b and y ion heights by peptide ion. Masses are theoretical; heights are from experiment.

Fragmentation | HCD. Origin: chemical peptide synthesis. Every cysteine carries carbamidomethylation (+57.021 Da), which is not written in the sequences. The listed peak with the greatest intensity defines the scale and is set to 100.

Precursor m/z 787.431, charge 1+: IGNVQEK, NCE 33
147.1128	7	y1
171.1128	8	b2
276.1554	14	y2
285.1557	100	b3
384.2242	45	b4
404.2140	44	y3
503.2824	27	y4
512.2827	12	b5
617.3253	15	y5
641.3253	10	b6
674.3468	23	y6

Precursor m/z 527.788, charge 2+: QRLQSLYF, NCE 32
166.0863	79	y1
263.6584	2	b4^2
285.1670	3	b2
307.1745	7	b5^2
329.1496	34	y2
363.7165	2	b6^2
398.2510	2	b3
445.2481	1	b7^2
526.3096	9	b4
613.3416	41	b5
726.4257	100	b6
889.4890	44	b7

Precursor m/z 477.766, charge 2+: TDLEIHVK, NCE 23
147.1128	10	y1
217.0819	66	b2
246.1812	10	y2
330.1660	13	b3
369.7291	39	y6^2
383.2401	13	y3
427.2425	16	y7^2
459.2086	11	b4
496.3242	28	y4
572.2926	3	b5
625.3668	51	y5
709.3515	9	b6
738.4509	100	y6
808.4199	11	b7
853.4778	19	y7

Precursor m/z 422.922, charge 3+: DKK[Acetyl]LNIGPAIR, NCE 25
175.1190	4	y1
228.6501	32	y4^2
257.1608	13	y5^2
288.2030	4	y2
313.7029	2	y6^2
321.1845	8	b5^2
359.2401	14	y3
377.7265	7	b6^2
406.2372	5	b7^2
414.2347	5	b3
456.2929	100	y4
513.3143	75	y5
527.3188	10	b4
626.3984	8	y6
641.3617	26	b5
740.4413	1	y7
754.4457	4	b6
811.4672	2	b7

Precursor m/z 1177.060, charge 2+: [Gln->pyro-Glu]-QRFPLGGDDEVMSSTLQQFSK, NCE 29
147.1128	25	y1
234.1448	86	y2
268.1404	30	b2
381.2133	100	y3
415.2088	30	b3
509.2718	91	y4
549.7462	4	b10^2
599.2804	15	b11^2
625.3456	40	b5
637.3304	72	y5
664.8006	17	b12^2
708.3167	27	b13^2
739.3886	5	b7
750.4145	30	y6
851.4622	24	y7
854.4155	76	b8
938.4942	31	y8
969.4424	92	b9
969.9593	8	y18^2
986.9571	27	b18^2
1025.5262	44	y9
1060.4913	18	b19^2
1098.4851	58	b10
1156.5667	48	y10
1197.5535	97	b11
1255.6351	16	y11
1328.5940	73	b12
1384.6777	40	y12
1415.6260	39	b13
1499.7046	29	y13
1502.6580	25	b14
1603.7057	30	b15
1716.7898	59	b16
1728.7745	8	y16
1844.8484	49	b17
1938.9114	7	y18
1972.9069	27	b18

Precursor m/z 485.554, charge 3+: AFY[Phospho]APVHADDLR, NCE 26
175.1190	3	y1
219.1128	13	b2
288.2030	53	y2
363.6801	15	y6^2
403.2299	3	y3
413.2143	2	y7^2
433.6835	4	b7^2
461.7407	31	y8^2
462.1425	13	b3
497.2592	23	y9^2
518.2569	5	y4
533.1796	7	b4
584.2289	6	b10^2
589.2940	20	y5
618.7740	100	y10^2
630.2324	2	b5
692.3083	26	y11^2
726.3529	16	y6
729.3008	4	b6
825.4213	3	y7
922.4741	6	y8

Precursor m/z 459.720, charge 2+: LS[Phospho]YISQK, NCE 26
147.1128	22	y1
275.1714	16	y2
281.0897	30	b2
319.6790	3	y5^2
362.2034	100	y3
444.1530	3	b3
475.2875	52	y4
557.2371	3	b4
638.3508	63	y5
805.3492	52	y6

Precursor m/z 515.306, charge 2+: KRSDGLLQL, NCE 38
132.1019	15	y1
244.1348	3	b4^2
260.1605	8	y2
272.6455	2	b5^2
285.2033	3	b2
329.1876	11	b6^2
372.2354	18	b3
385.7296	6	b7^2
449.7589	2	b8^2
487.2623	21	b4
544.2838	19	b5
657.3679	100	b6
658.3770	25	y6
770.4519	53	b7
898.5105	9	b8

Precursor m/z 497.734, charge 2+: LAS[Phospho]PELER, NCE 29
175.1190	9	y1
185.1284	24	b2
304.1616	8	y2
322.1741	43	y5^2
352.1268	24	b3
417.2456	24	y3
441.1919	2	y7^2
546.2882	19	y4
578.2222	1	b5
643.3409	100	y5
810.3394	22	y6
881.3765	12	y7

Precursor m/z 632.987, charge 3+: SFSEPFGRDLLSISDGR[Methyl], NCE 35
189.1346	5	y1
235.1077	23	b2
246.1561	49	y2
322.1397	7	b3
361.1830	4	y3
448.2150	21	y4
561.2991	8	y5
601.8280	5	y11^2
648.3311	23	y6
675.3622	7	y12^2
723.8886	100	y13^2
761.4152	7	y7
788.4099	9	y14^2
831.9259	61	y15^2
874.4993	5	y8
989.5262	3	y9
1023.4531	5	b9
1136.5371	3	b10
1202.6488	5	y11

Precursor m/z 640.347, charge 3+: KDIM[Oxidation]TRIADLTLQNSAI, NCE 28
132.1019	50	y1
203.1390	34	y2
244.1292	6	b2
530.7764	12	b9^2
587.3184	19	b10^2
637.8423	100	b11^2
694.3843	91	b12^2
758.4136	100	b13^2
815.4351	41	b14^2
858.9511	34	b15^2
894.4697	25	b16^2

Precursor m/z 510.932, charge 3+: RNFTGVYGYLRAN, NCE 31
133.0608	2	y1
204.0979	1	y2
271.1513	2	b2
318.6768	5	y5^2
360.1990	12	y3
418.2197	2	b3
428.7192	5	y7^2
473.2831	39	y4
519.2674	4	b4
576.2889	80	b5
636.3464	30	y5
664.3489	2	b11^2
675.3573	100	b6
693.3679	99	y6
838.4206	7	b7
856.4312	38	y7
895.4421	11	b8
1012.5211	1	y9
1058.5054	1	b9